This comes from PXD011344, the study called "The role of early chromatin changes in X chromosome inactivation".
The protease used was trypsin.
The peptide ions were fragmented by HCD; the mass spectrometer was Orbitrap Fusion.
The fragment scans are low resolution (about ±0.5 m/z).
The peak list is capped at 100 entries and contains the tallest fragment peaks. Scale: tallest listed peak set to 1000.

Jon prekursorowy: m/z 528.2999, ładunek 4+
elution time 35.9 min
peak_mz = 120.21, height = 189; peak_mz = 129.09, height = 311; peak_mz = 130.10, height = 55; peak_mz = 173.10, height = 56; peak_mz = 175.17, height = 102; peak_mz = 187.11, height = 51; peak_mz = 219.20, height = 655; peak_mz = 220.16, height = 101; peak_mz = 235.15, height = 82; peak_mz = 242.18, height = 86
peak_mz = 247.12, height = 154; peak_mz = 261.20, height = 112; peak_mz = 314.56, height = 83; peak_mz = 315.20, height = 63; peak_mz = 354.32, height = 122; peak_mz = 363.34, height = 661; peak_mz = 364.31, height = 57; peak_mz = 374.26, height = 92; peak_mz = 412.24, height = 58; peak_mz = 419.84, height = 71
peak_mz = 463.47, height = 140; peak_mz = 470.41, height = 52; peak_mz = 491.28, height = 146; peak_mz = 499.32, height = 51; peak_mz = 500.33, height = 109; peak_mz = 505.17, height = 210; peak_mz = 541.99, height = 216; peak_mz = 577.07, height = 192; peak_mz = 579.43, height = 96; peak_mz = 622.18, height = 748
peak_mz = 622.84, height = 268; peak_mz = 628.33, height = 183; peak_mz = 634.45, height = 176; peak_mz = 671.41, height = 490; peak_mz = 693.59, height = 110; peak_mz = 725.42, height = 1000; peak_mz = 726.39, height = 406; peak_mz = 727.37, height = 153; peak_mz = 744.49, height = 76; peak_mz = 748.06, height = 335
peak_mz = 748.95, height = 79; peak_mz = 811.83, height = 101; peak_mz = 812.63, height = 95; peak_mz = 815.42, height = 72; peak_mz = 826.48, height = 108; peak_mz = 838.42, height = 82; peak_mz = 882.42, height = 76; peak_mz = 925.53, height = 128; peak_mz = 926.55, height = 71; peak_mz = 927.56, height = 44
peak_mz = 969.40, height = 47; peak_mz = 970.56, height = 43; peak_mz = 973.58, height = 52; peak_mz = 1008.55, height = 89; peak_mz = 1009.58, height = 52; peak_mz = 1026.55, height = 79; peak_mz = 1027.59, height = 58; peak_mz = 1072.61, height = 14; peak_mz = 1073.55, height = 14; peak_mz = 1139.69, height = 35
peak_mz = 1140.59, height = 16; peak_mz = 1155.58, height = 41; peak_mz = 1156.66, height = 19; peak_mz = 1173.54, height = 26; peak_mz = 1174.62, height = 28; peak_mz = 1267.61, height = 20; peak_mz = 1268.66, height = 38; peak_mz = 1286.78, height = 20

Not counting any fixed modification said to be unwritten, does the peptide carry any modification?
No, nothing to report.

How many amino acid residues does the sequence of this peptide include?
A total of 21 residues.

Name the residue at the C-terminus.
That is arginine (R).

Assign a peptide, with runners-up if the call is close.
VFGALKGAVDGGLSIPHSTKR, confident

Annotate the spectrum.
imm. F: 120.21
y1+: 175.17
a2+: 219.20
b2+: 247.12
y6++: 363.34
y7++: 419.84
y8++: 463.47
y4+: 491.28
y16+++: 541.99
y11++: 577.07
y17+++: 579.43
y19+++: 622.18
y5+: 628.33
y12++: 634.45
y20+++: 671.41
b15++: 693.59
y6+: 725.42
y6+ iso1: 726.39
b8+: 744.49
y15++: 748.06
y16++: 811.83
b9-NH3+: 826.48
y7+: 838.42
y8+: 925.53
y8+ iso1: 926.55
b12+: 1072.61
y12+: 1267.61

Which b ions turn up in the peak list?
b2, b8, b12 and b15.

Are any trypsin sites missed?
2 missed, following K6 and K20.